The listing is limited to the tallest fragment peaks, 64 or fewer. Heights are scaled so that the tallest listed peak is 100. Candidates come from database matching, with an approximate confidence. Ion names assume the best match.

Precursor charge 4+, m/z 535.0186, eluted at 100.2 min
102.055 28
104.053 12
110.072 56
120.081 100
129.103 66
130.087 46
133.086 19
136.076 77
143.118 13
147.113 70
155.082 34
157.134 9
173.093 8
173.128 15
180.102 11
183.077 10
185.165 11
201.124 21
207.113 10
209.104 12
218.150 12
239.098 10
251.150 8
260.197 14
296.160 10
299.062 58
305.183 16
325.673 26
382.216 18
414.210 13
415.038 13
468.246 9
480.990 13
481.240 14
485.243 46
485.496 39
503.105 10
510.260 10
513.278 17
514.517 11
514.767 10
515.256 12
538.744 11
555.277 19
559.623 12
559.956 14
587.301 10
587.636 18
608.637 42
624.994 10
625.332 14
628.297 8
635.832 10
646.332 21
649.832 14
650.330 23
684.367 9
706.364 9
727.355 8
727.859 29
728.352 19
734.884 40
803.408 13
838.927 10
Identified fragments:
147.113 y1 +K
218.150 y2 +A
305.183 y3 +S
468.246 y4 +Y
555.277 y5 +S
649.832 y12^2
734.884 y14^2 +GL
803.408 y15^2 +H
838.927 y16^2 +A
559.623 y16^3
608.637 y17^3 +M(+15.99)
646.332 y18^3 +L
129.103 y1-H2O
130.087 y1-NH3
201.124 y2-NH3
183.077 b2-H2O
296.160 b3-H2O
102.055 a1
173.093 a2
209.104 int. AH
104.053 imm(M)
110.072 imm(H)
136.076 imm(Y)
559.956 y16^3 isotope
650.330 y12^2 isotope
Candidates, best first:
* EALM(+15.99)AHGLGNRVSVMSYSAK	secure
Modifications: oxidation on M4
Explained intensity: 48%
Cleavages seen: 11 of 19
Protein: Delta-aminolevulinic acid dehydratase (ALAD, P13716)
Observed mass: 2136.045 Da

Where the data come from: Derived from Homo sapiens. Experimental condition: method: Q Exactive, LC-MS/MS. Proteins were digested with trypsin. The technique used to fragment the peptides was HCD.